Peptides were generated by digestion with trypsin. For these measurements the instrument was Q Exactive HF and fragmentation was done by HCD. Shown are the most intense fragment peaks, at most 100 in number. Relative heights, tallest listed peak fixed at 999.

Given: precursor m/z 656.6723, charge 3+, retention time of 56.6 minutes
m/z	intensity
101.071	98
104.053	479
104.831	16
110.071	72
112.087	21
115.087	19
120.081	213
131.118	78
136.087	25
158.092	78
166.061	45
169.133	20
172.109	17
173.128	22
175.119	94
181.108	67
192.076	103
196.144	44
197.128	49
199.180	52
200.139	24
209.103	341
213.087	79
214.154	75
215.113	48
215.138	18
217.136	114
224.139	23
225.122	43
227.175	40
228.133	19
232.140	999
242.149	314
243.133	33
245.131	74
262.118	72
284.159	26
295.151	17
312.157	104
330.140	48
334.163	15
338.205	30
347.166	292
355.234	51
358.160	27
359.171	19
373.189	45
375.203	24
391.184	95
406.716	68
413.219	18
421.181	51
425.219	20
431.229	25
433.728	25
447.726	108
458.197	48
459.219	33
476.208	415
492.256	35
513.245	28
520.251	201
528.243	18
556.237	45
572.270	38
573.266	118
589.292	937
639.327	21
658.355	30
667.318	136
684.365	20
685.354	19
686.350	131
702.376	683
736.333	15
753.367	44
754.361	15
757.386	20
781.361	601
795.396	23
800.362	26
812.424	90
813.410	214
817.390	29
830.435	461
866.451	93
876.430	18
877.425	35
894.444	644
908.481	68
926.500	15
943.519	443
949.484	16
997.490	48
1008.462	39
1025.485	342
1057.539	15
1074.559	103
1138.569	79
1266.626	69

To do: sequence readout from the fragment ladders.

Neutral precursor mass: 1966.995 Da, from m/z 656.6723 at charge 3+.

y-ion series, C-terminus onward, starting at 19.018 (water plus a proton):
y1 175.119: +156.101 = R
y2 232.140: +57.021 = G
y3 347.166: +115.026 = D
y4 476.208: +129.042 = E
y5 589.292: +113.084 = L/I
y6 702.376: +113.084 = L/I
y7 830.435: +128.059 = Q
y8 943.519: +113.084 = L/I
y9 1074.559: +131.040 = M
Going from the last y ion to the whole peptide (MH+): 893.44 = an unread stretch

Start at 1.007 (a proton) and follow the b series from the N-terminus:
b2 209.103: +208.096 = possibly A + H (order not shown)
b4 421.181: +212.078 = possibly D + P (order not shown)
b5 520.251: +99.070 = V
b6 667.318: +147.067 = F
b7 781.361: +114.043 = N
b8 894.444: +113.083 = L/I
b9 1025.485: +131.041 = M
b10 1138.569: +113.084 = L/I
b11 1266.626: +128.057 = Q

These singly charged ions give only part of the sequence: (208.096 Da)(212.078 Da)VFNLMLQLLEDGR. L is written for L/I.

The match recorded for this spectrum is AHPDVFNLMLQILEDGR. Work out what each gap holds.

AH weighs 208.096, for the gap of 208.096.
PD weighs 212.080, for the gap of 212.078.
Its calculated mass is 1966.993 Da, and the precursor gives 1966.995.

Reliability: 0.99
Explained peaks: 101.07: imm(Q), 104.05: imm(M), 110.07: imm(H), 112.09: imm(R-NH3), 120.08: imm(F), 158.09: y1-NH3, 175.12: y1, 181.11: a2, 199.18: internal IL-CO, 200.14: internal NL-CO, 209.10: b2, 213.09: internal PD, 214.15: internal LQ-CO, 215.11: y2-NH3, 215.14: internal LE-CO, 217.14: internal LM-CO, 225.12: internal LE-H2O, 227.18: internal IL, 228.13: internal NL, 232.14: y2, 242.15: internal LQ, 243.13: internal LE, 245.13: internal LM, 262.12: internal FN, 295.15: y5++, 312.16: internal PDV, 330.14: y3-NH3, 334.16: b6++, 347.17: y3, 355.23: internal LQI, 358.16: internal LED, 359.17: internal NLM, 373.19: internal MLQ, 375.20: internal FNL, 391.18: b7++, 406.72: y7-H2O++, 421.18: b4, 447.73: b8++, 458.20: y4-H2O, 459.22: internal PDVF, 476.21: y4, 492.26: a5, 513.25: b9++, 520.25: b5, 572.27: y5-NH3, 573.27: internal PDVFN, 589.29: y5, 639.33: a6, 667.32: b6, 684.37: y6-H2O, 685.35: y6-NH3, 686.35: internal PDVFNL, 702.38: y6, 753.37: a7, 781.36: b7, 812.42: y7-H2O, 813.41: y7-NH3, 830.44: y7, 866.45: a8, 876.43: b8-H2O, 877.43: b8-NH3, 894.44: b8, 926.50: y8-NH3, 943.52: y8, 997.49: a9, 1008.46: b9-NH3, 1025.49: b9, 1057.54: y9-NH3, 1074.56: y9, 1138.57: b10, 1266.63: b11